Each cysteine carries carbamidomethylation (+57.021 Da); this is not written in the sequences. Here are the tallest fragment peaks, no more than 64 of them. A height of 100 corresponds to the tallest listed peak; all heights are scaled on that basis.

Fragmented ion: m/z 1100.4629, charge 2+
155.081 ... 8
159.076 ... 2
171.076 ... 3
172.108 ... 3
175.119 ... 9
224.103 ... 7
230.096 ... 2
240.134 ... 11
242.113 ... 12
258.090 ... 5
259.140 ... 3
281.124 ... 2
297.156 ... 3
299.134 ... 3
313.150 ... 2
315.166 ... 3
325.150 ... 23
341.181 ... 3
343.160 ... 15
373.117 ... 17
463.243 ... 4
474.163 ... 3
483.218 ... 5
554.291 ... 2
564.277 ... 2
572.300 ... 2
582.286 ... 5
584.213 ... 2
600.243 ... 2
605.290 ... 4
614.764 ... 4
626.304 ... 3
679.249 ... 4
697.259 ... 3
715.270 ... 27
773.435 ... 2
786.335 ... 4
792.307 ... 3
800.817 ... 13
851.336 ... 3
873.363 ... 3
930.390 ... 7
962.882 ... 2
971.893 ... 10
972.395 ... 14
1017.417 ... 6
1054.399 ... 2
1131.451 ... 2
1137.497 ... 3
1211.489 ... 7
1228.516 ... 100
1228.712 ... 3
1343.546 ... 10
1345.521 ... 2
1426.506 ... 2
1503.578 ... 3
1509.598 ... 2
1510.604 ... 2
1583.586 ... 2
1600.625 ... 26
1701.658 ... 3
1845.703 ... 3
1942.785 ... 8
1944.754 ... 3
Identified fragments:
  155.081 internal PG
  159.076 b2
  175.119 y1
  224.103 internal PGS-H2O
  230.096 internal PC-CO
  240.134 b3-H2O
  242.113 internal PGS
  258.090 internal PC
  281.124 internal PNS-H2O
  299.134 internal PNS
  341.181 internal VPGS
  343.160 internal PGST
  373.117 internal PCD
  463.243 y3
  474.163 internal TPCD
  582.286 b7-H2O
  584.213 internal PCDPN
  600.243 internal PGSTPC
  614.764 y10(2+)
  626.304 y4
  786.335 y5
  792.307 y13-NH3(2+)
  800.817 y13(2+)
  851.336 y14(2+)
  873.363 y6
  930.390 y7
  962.882 y17-H2O(2+)
  971.893 y17(2+)
  972.395 b10
  1017.417 y8
  1131.451 y9
  1211.489 y10-NH3
  1228.516 y10
  1343.546 y11
  1503.578 y12
  1583.586 y13-NH3
  1600.625 y13
  1701.658 y14
  1845.703 y16
  1942.785 y17
Call: GTVPGSTPCDPNSGSCYCKR
How sure: 99%
Mods: only the fixed ones | Chemical formula: C87H138N28O33S3 | Calculated monoisotopic mass: 2198.9143 Da | Precursor error: -1.4 ppm | Bond coverage: 16 of 19 | Protein's organism: Homo sapiens | Order taken from the database: G1-T2, G5-S6, C18-K19

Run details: Source organism: Homo sapiens. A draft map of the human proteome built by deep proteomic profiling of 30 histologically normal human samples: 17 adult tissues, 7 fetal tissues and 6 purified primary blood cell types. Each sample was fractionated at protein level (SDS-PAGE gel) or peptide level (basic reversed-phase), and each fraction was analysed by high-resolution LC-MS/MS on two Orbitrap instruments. Sample details: clinical group: histologically normal; time: adult; material: gallbladder; extract: basic reversed-phase peptide fractionation; method: basic reversed-phase fractionation, LTQ Orbitrap Elite; fraction: 17. Digestion of the proteins employed trypsin. Fragmentation used: HCD.